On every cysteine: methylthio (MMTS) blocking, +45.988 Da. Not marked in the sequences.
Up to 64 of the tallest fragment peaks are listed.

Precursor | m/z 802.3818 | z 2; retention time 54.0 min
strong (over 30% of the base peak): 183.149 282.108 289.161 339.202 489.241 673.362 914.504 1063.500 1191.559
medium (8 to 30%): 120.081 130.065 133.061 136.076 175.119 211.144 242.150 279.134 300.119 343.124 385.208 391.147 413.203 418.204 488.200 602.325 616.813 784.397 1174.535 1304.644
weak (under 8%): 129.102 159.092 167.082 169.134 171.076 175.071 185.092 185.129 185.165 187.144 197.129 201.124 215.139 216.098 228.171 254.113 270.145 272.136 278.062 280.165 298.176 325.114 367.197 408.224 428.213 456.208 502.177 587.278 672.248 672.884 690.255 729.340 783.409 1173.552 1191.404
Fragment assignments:
175.12: y1 +R
289.16: y2 +N
418.20: y3 +E
489.24: y4 +A
602.33: y5 +I
673.36: y6 +A
914.50: y8 +IQ
1063.50: y9 +C
1191.56: y10 +Q
1304.64: y11 +I
300.12: b3 +DSP
413.20: b4 +I
690.26: b6 +QC
272.14: y2-NH3
783.41: y7-H2O
784.40: y7-NH3
1173.55: y10-H2O
1174.54: y10-NH3
587.28: y10-H2O++
282.11: b3-H2O
672.25: b6-H2O
175.07: a2
385.21: a4
167.08: internal SP-H2O
183.15: internal PI-CO
185.09: internal SP
185.13: internal AI
211.14: internal PI
242.15: internal IQ
278.06: internal QC
280.17: internal SPI-H2O
298.18: internal SPI
339.20: internal PIQ
391.15: internal IQC
428.21: internal IAEN
488.20: internal PIQC
729.34: internal PIQCIQ
Rank 1: DSPIQCIQAIAENR
Conf.: 0.99
Other possibilities: none in contention
Modified residues: only the fixed ones
Formula: C65H110N20O23S2
Calculated monoisotopic mass: 1602.7494 Da
Precursor error: -0.2 ppm
Explained intensity: 80%
Source protein: Lactotransferrin (LTF, P02788)
Location: 59-72
Protein's organism: Homo sapiens
Precursor neutral mass: 1602.749 Da
Residues whose order the peaks leave open: D1-P3, I7-Q8

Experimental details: The study's record names Caenorhabditis elegans and Homo sapiens. Cleavage enzyme: trypsin. Tandem mass spectra were obtained by HCD.